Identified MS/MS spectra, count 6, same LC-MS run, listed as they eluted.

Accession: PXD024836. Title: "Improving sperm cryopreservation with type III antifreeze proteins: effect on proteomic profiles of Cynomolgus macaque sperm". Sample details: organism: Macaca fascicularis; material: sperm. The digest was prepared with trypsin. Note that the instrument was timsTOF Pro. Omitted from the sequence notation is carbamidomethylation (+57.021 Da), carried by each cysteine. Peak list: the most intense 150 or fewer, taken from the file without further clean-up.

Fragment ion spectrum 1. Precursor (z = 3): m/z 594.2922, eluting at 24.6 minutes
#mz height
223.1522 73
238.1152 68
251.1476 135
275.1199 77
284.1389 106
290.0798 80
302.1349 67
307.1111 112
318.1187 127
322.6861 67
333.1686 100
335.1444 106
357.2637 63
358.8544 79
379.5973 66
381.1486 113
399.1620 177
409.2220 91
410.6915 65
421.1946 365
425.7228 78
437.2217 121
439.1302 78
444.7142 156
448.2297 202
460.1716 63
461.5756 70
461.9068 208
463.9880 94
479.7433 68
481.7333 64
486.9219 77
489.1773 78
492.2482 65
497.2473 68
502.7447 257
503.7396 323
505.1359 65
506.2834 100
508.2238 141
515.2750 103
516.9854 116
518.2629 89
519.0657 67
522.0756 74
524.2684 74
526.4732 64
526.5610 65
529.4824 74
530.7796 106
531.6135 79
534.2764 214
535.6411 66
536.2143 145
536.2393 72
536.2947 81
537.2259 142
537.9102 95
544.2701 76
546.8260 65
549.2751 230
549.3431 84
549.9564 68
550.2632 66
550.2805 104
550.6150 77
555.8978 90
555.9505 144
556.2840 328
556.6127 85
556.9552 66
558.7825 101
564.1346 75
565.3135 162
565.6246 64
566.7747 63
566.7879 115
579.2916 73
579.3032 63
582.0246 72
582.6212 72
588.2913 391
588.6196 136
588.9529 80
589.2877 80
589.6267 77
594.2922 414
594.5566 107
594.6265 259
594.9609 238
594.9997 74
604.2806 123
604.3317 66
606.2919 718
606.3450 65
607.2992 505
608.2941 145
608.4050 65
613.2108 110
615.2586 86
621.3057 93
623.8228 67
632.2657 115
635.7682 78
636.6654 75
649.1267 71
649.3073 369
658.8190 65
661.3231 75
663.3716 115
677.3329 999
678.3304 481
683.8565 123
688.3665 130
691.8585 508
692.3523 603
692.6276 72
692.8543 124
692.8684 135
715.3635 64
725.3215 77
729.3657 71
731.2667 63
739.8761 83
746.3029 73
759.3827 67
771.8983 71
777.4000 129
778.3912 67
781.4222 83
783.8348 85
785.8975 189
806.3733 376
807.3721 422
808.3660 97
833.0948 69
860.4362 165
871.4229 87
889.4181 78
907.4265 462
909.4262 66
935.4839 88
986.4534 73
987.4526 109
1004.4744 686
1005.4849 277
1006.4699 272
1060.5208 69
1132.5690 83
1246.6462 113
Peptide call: DPWHIKPTEAGTICR, firm
Elemental formula: C78H121N23O23S; Bonds covered: 12 of 14; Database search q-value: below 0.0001; Observed mass: 1779.855 Da
Ion assignments: 223.1522 [int. HI-28]; 251.1476 [int. HI]; 284.1389 [int. PW]; 302.1349 [int. TEA]; 318.1187 [y2-17]; 335.1444 [y2]; 381.1486 [b3-18]; 399.1620 [b3]; 421.1946 [int. PWH]; 448.2297 [y3]; 461.5756 [y12^3]; 479.7433 [b8-17^2]; 502.7447 [y9^2]; 508.2238 [a4]; 534.2764 [int. PWHI]; 536.2143 [b4]; 549.2751 [y4]; 555.9505 [y14^3]; 566.7879 [y10^2]; 579.2916 [b10-18^2]; 588.2913 [b10^2]; 594.2922 [parent^3]; 594.6265 [parent^3 iso1]; 594.9609 [parent^3 iso2]; 606.2919 [y5]; 607.2992 [y5 iso1]; 608.2941 [b11-17^2]; 621.3057 [a5]; 649.3073 [b5]; 658.8190 [b12-17^2]; 677.3329 [y6]; 678.3304 [y6 iso1]; 691.8585 [y12^2]; 715.3635 [b13-17^2]; 759.3827 [b6-18]; 777.4000 [b6]; 806.3733 [y7]; 889.4181 [y8-18]; 907.4265 [y8]; 986.4534 [y9-18]; 987.4526 [y9-17]; 1004.4744 [y9]; 1005.4849 [y9 iso1]; 1132.5690 [y10]

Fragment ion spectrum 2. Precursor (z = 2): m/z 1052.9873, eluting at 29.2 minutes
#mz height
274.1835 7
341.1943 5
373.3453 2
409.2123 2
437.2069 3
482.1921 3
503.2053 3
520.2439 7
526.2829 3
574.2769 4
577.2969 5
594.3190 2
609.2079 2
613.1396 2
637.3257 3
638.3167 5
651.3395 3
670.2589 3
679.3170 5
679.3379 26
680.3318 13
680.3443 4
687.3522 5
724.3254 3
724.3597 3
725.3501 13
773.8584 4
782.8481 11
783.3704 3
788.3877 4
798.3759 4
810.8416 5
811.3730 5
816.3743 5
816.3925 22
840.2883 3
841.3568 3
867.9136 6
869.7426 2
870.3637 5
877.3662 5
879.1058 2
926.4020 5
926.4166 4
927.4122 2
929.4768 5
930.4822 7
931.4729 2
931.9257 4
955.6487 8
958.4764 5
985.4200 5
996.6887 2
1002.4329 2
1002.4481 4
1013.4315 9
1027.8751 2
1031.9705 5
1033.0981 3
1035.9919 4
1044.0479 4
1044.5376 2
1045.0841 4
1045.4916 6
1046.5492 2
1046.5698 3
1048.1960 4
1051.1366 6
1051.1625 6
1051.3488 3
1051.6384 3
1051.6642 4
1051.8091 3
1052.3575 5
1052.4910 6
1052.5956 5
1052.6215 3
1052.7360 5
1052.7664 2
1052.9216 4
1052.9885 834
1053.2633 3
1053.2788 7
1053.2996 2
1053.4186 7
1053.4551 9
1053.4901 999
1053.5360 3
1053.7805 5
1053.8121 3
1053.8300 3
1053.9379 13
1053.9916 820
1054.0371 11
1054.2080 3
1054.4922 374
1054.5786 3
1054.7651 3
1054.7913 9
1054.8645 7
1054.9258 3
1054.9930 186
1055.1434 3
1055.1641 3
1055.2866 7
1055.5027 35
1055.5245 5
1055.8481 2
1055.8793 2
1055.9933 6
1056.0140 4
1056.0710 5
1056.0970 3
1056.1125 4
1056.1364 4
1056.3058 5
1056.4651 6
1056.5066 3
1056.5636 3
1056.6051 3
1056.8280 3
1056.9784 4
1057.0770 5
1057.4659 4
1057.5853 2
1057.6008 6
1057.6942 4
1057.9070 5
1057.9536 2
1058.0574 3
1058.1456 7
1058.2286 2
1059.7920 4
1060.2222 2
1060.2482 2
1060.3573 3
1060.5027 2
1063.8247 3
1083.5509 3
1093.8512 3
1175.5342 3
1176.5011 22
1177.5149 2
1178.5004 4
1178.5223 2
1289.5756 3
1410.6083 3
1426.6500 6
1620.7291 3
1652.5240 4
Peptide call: LEELGHHIYSSDSSFEVR, firm
Elemental formula: C92H137N25O32; Bonds covered: 10 of 17; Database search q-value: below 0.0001; Observed mass: 2103.960 Da
Ion assignments: 274.1835 [y2]; 637.3257 [y5]; 651.3395 [a6]; 679.3379 [b6]; 680.3443 [b6 iso1]; 724.3597 [y6]; 798.3759 [b7-18]; 816.3925 [b7]; 926.4166 [y8]; 927.4122 [y8 iso1]; 929.4768 [b8]; 931.9257 [y16^2]; 1013.4315 [y9]; 1052.9885 [parent^2]; 1176.5011 [y10]; 1289.5756 [y11]; 1426.6500 [y12]; 1620.7291 [y14]

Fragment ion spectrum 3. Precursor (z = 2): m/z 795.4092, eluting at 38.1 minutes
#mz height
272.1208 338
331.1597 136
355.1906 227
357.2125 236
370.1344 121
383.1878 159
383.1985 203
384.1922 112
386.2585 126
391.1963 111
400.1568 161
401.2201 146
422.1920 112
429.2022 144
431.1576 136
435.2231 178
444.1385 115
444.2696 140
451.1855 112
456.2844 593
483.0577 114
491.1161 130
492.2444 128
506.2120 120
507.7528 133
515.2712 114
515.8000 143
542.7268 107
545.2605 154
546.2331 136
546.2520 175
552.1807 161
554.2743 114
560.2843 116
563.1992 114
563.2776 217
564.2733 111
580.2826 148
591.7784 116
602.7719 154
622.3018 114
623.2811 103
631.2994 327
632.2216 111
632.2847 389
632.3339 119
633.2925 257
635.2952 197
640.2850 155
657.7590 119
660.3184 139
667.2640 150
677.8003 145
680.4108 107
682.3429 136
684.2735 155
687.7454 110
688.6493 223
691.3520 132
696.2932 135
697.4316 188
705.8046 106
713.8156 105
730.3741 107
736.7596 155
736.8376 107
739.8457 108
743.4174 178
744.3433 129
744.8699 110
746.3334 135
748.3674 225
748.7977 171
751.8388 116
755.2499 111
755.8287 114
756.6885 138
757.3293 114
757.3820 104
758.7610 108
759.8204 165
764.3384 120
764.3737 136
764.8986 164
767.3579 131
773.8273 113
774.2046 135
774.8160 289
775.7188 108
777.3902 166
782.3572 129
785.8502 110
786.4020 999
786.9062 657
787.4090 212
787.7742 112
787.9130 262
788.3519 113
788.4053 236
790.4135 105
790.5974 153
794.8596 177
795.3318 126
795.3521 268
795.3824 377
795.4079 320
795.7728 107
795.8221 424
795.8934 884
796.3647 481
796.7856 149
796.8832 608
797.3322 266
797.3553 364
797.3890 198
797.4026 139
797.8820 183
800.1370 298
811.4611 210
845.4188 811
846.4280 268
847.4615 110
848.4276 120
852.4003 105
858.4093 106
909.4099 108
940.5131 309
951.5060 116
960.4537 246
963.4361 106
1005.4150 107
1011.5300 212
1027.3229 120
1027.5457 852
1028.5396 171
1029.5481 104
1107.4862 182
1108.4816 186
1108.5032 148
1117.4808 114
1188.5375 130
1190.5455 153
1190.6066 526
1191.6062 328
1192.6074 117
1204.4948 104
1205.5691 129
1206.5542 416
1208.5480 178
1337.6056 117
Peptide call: QSALYSENQLALPR, good
Elemental formula: C69H112N20O23; Bonds covered: 6 of 13; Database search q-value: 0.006; Observed mass: 1588.804 Da
Ion assignments: 383.1878 [b4-17]; 435.2231 [int. SALY]; 456.2844 [y4]; 546.2520 [b5-17]; 563.2776 [b5]; 697.4316 [y6]; 786.4020 [parent-18^2]; 786.9062 [parent-18^2 iso1]; 787.4090 [parent-18^2 iso2]; 787.9130 [parent-18^2 iso3]; 795.4079 [parent^2]; 940.5131 [y8]; 1027.5457 [y9]; 1188.5375 [b11-17]; 1190.6066 [y10]; 1191.6062 [y10 iso1]; 1192.6074 [y10 iso2]; 1205.5691 [b11]

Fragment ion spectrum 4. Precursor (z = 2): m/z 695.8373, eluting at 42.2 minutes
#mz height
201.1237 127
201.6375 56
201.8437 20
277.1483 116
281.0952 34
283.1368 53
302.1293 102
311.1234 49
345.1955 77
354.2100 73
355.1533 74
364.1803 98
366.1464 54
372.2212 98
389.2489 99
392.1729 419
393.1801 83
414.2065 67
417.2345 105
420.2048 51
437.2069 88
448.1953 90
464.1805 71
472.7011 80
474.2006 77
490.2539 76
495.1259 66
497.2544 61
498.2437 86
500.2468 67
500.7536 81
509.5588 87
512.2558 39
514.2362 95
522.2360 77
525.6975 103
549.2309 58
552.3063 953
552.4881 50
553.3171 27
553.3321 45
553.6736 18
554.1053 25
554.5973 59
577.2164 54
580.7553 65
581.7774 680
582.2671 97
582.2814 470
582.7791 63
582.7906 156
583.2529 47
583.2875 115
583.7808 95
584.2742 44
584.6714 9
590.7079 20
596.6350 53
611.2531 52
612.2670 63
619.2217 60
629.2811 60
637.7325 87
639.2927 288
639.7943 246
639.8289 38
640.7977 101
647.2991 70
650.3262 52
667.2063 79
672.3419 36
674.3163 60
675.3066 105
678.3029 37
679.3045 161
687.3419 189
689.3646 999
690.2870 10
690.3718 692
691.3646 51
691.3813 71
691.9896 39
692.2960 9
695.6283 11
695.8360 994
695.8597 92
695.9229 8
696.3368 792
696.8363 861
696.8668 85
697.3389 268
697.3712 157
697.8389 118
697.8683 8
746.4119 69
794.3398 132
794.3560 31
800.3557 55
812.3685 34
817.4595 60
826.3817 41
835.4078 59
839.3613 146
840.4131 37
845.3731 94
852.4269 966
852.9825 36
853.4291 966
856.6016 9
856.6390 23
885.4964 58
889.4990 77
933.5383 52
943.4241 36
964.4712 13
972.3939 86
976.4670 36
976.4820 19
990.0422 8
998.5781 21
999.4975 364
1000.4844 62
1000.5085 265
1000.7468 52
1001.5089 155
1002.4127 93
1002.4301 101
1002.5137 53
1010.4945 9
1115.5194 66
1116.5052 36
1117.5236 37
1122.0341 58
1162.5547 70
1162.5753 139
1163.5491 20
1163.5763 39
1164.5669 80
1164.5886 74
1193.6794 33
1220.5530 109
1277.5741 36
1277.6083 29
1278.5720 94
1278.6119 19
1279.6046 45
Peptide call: LDYFYHYLTR, firm
Elemental formula: C68H91N15O17; Bonds covered: 8 of 9; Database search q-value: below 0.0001; Observed mass: 1389.660 Da
Ion assignments: 201.1237 [a2]; 345.1955 [y5^2]; 364.1803 [a3]; 372.2212 [y3-17]; 389.2489 [y3]; 392.1729 [b3]; 393.1801 [b3 iso1]; 414.2065 [int. HYL]; 448.1953 [int. FYH]; 474.2006 [int. YFY]; 500.2468 [y7^2]; 552.3063 [y4]; 581.7774 [y8^2]; 582.2814 [y8^2 iso1]; 582.7791 [y8^2 iso2]; 611.2531 [int. YFYH]; 639.2927 [y9^2]; 639.7943 [y9^2 iso1]; 672.3419 [y5-17]; 687.3419 [parent-17^2]; 689.3646 [y5]; 690.3718 [y5 iso1]; 691.3813 [y5 iso2]; 695.8360 [parent^2]; 696.3368 [parent^2 iso1]; 696.8363 [parent^2 iso2]; 697.3389 [parent^2 iso3]; 835.4078 [y6-17]; 839.3613 [b6]; 852.4269 [y6]; 853.4291 [y6 iso1]; 999.4975 [y7]; 1000.5085 [y7 iso1]; 1001.5089 [y7 iso2]; 1002.4301 [b7]; 1002.5137 [y7 iso3]; 1115.5194 [b8]; 1162.5753 [y8]; 1163.5763 [y8 iso1]; 1277.5741 [y9]

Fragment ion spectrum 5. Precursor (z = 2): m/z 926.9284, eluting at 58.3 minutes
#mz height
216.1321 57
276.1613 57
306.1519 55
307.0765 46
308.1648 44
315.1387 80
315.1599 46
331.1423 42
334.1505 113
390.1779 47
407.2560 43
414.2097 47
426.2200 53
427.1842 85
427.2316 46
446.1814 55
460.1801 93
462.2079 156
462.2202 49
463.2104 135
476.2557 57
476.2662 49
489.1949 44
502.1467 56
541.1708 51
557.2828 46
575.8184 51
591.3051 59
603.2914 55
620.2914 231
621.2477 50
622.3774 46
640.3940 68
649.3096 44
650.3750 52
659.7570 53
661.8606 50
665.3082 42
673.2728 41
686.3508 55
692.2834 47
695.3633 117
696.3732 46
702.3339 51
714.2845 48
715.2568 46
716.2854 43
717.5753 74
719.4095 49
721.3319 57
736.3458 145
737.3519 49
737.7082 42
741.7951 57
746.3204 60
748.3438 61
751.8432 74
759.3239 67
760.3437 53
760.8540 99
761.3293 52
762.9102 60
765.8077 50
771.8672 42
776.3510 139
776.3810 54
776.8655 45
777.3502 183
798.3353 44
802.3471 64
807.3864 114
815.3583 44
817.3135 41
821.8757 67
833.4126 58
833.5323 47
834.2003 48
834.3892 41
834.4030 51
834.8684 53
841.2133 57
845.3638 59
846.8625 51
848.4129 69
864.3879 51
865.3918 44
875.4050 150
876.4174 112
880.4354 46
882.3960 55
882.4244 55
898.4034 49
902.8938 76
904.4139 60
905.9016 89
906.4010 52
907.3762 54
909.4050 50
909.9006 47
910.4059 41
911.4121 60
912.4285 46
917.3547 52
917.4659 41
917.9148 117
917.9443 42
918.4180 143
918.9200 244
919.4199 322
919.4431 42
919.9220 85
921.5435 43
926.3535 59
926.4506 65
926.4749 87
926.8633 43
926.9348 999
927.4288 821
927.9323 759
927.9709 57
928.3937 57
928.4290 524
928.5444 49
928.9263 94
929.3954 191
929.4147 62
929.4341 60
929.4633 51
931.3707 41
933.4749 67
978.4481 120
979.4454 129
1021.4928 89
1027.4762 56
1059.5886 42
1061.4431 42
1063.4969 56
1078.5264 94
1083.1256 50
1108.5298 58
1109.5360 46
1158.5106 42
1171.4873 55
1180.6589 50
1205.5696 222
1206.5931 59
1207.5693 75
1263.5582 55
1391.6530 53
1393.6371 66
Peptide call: WFQWQVNQMEEISK, firm
Elemental formula: C85H121N21O24S; Bonds covered: 7 of 13; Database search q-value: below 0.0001; Observed mass: 1851.842 Da
Ion assignments: 216.1321 [y2-18]; 306.1519 [a2]; 334.1505 [b2]; 462.2079 [b3]; 476.2662 [y4]; 603.2914 [y10^2]; 736.3458 [y6]; 737.3519 [y6 iso1]; 748.3438 [a5]; 751.8432 [y12-17^2]; 759.3239 [b5-17]; 760.3437 [y12^2]; 776.3510 [b5]; 875.4050 [b6]; 917.9148 [parent-18^2]; 918.4180 [parent-18^2 iso1]; 918.9200 [parent-18^2 iso2]; 919.4199 [parent-18^2 iso3]; 978.4481 [y8]; 979.4454 [y8 iso1]; 1205.5696 [y10]; 1391.6530 [y11]

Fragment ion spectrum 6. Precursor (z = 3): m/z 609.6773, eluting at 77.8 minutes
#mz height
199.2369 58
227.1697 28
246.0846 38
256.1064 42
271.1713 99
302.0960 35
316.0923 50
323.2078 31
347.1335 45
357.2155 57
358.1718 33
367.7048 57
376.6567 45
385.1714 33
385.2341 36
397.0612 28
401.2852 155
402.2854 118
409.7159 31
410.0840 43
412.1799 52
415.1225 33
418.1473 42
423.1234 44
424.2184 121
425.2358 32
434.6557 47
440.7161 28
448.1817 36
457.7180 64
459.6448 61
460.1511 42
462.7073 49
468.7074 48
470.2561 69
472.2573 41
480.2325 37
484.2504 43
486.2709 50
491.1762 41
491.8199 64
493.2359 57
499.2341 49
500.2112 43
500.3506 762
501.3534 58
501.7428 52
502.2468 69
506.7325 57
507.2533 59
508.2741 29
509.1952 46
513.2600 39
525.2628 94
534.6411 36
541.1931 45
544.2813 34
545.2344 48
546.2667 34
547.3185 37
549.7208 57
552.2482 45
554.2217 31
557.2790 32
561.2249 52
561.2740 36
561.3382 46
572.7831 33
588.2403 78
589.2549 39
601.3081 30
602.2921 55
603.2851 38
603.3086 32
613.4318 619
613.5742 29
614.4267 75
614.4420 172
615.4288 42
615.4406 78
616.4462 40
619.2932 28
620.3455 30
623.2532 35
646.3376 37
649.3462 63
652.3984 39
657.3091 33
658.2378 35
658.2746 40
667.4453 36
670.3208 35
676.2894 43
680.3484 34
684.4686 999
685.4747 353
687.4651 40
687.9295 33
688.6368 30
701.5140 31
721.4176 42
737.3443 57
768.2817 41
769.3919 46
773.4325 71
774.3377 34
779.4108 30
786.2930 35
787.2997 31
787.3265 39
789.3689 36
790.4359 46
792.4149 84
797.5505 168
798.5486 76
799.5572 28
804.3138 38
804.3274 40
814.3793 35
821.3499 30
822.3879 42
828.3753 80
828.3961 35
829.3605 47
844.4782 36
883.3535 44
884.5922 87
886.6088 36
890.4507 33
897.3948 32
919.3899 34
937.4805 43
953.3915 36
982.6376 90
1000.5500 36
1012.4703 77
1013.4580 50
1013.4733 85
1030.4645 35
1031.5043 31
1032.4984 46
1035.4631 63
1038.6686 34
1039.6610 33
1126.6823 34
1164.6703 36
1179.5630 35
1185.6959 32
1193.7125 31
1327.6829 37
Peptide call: LIENMTSGPSLALVLLR, firm
Elemental formula: C81H143N21O24S; Bonds covered: 9 of 16; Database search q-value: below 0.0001; Observed mass: 1826.010 Da
Ion assignments: 227.1697 [b2]; 271.1713 [y2-17]; 347.1335 [int. NMT]; 401.2852 [y3]; 470.2561 [b4]; 500.3506 [y4]; 501.3534 [y4 iso1]; 613.4318 [y5]; 667.4453 [y6-17]; 684.4686 [y6]; 685.4747 [y6 iso1]; 789.3689 [b7]; 792.4149 [y15-17^2]; 797.5505 [y7]; 798.5486 [y7 iso1]; 799.5572 [y7 iso2]; 828.3961 [b8-18]; 829.3605 [b8-17]; 884.5922 [y8]; 1012.4703 [b10-18]; 1013.4580 [b10-17]; 1013.4733 [b10-18 iso1]; 1030.4645 [b10]; 1038.6686 [y10]; 1327.6829 [b13]